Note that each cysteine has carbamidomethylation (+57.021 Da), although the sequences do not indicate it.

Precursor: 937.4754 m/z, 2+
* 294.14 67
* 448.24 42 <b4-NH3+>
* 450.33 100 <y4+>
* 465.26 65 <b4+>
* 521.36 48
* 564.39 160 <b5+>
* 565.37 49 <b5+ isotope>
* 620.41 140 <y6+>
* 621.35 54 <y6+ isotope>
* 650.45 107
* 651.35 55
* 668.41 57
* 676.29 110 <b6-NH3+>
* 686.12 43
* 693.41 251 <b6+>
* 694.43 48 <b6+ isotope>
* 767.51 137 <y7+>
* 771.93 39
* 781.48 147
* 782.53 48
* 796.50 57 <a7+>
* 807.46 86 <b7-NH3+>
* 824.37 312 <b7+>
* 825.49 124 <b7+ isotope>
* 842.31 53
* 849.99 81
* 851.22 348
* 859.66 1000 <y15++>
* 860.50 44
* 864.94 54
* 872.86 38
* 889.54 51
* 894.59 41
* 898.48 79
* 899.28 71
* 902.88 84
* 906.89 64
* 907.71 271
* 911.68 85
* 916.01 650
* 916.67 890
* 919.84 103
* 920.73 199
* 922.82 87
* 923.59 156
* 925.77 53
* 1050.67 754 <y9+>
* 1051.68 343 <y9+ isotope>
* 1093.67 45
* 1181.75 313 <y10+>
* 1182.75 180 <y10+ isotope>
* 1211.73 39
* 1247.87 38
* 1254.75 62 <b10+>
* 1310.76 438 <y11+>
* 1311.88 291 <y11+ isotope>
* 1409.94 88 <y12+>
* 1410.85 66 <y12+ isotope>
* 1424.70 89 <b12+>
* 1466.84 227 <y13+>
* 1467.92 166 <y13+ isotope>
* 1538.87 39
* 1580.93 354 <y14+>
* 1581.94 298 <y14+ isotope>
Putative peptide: [Carbamyl]-LHNGVEMPWFGLGVFK
Conf.: probable, 85%
Not ruled out: something else, outside chance, 15%
PTMs: carbamylation on the N-terminus
Calculated monoisotopic mass: 1872.9345 Da
Precursor mass error: +0.9 ppm
Explained intensity: 60%
Bond coverage: 10 of 15
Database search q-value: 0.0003
From protein: Glyoxal reductase (yvgN, O32210)
Organism: Bacillus subtilis
Order not shown by the fragments: P8-W9, G11-L12, G13-K16

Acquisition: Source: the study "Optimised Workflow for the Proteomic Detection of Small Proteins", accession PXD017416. Sample: Bacillus subtilis subsp. subtilis str. 168. Enzyme: trypsin. The spectra were recorded with CID fragmentation. The fragment scans are low resolution (about ±0.5 m/z).